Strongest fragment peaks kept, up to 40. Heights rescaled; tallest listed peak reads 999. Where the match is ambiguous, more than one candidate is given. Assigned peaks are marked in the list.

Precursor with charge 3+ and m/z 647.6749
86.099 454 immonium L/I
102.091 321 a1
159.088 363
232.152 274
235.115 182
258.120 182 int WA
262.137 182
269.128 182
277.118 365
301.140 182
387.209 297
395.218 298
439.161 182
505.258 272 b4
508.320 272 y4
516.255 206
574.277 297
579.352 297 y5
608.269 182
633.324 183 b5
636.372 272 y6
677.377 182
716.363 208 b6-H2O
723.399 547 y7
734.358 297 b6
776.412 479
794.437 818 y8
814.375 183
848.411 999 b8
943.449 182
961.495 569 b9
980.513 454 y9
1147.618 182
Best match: (+28.03)-TFLDQTGGLWASGALYGK(+28.03)
Assignment confidence: strong
Also possible: none close
Molecular formula: C91H137N21O26 | Precursor error: -0.8 ppm | Share of listed intensity explained: 58%

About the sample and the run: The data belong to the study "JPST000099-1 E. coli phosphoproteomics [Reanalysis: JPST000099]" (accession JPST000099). Organism of origin: Escherichia coli. Experimental condition: extract: phosphopeptide enrichment. Protease used: trypsin. Measurements were performed with TripleTOF 5600 as the instrument.